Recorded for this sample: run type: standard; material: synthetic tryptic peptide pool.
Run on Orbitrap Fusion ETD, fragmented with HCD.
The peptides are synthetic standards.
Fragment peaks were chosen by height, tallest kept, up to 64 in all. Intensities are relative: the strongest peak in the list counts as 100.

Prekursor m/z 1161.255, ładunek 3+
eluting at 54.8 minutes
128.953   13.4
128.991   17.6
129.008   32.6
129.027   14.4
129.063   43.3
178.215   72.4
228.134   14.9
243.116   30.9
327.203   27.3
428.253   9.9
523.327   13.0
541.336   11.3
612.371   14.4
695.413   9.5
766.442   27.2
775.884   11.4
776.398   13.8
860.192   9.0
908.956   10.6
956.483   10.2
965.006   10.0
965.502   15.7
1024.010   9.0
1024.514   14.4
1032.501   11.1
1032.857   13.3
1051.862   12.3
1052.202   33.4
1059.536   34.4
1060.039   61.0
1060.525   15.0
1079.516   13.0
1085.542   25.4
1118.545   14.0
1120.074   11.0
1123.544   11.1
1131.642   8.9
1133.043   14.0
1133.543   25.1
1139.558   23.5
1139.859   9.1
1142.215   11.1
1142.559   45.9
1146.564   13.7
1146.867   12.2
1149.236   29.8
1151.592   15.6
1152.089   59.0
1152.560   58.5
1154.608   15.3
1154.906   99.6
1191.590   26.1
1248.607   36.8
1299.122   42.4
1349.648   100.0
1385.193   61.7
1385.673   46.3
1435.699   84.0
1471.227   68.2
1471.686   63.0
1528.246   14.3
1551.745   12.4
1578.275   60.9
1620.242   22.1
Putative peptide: NLVTLATATTDAAQTLALAQDHSMDIPSQDQLK (prob. 90%)
Backbone bonds with an ion: 11 of 32
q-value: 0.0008
Precursor neutral mass: 3480.743 Da
Assigned peaks: 1120.074: y20^2+ | 1248.607: y23^2+ | 1299.122: y24^2+ | 1349.648: y25^2+ | 1385.193: y26^2+ | 1435.699: y27^2+ | 1471.227: y28^2+ | 1578.275: y30^2+ | 1085.542: y31^3+ | 228.134: b2 | 327.203: b3 | 428.253: b4 | 541.336: b5 | 612.371: b6 | 1154.608: b23^2+ | 1146.564: y21-18^2+ | 523.327: b5-18 | 695.413: b7-18 | 766.442: b8-18 | 1385.673: y26^2+ M+1